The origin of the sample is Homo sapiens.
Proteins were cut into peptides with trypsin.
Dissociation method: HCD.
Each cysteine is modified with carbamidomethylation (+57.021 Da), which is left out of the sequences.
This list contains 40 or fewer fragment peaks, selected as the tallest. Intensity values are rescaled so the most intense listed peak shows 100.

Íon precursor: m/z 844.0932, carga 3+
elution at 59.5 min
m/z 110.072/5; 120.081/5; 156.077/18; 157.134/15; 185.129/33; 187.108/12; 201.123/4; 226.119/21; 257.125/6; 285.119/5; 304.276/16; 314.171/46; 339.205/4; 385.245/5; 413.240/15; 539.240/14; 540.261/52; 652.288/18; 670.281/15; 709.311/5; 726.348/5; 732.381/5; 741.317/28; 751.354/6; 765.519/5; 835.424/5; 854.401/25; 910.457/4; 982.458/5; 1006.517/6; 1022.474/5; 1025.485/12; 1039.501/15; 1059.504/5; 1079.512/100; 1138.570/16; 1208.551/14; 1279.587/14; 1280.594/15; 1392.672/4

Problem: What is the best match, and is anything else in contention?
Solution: ALEVPTDGNAGLLAEPQIAMFCGR [0.99]

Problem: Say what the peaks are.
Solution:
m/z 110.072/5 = n/a; 120.081/5 = immonium F; 156.077/18 = n/a; 157.134/15 = a2; 185.129/33 = b2; 187.108/12 = n/a; 201.123/4 = n/a; 226.119/21 = int. PQ; 257.125/6 = n/a; 285.119/5 = n/a; 304.276/16 = n/a; 314.171/46 = b3; 339.205/4 = int. PQI; 385.245/5 = a4; 413.240/15 = b4; 539.240/14 = y4; 540.261/52 = y9++; 652.288/18 = n/a; 670.281/15 = y5; 709.311/5 = n/a; 726.348/5 = n/a; 732.381/5 = n/a; 741.317/28 = y6; 751.354/6 = n/a; 765.519/5 = n/a; 835.424/5 = n/a; 854.401/25 = y7; 910.457/4 = n/a; 982.458/5 = y8; 1006.517/6 = n/a; 1022.474/5 = n/a; 1025.485/12 = b11; 1039.501/15 = n/a; 1059.504/5 = y20++; 1079.512/100 = y9; 1138.570/16 = b12; 1208.551/14 = y10; 1279.587/14 = y11; 1280.594/15 = y11 iso1; 1392.672/4 = y12

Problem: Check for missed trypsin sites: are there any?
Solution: Count: 0.

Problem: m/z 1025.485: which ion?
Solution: Ion: b11. m/z: 1025.485. Corresponds to the first 11 residues (ALEVPTDGNAG), charge 1+.

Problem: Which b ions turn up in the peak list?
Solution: b2, b3, b4, b11 and b12.

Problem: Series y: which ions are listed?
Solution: y4, y5, y6, y7, y8, y9, y10, y11, y12 and y20.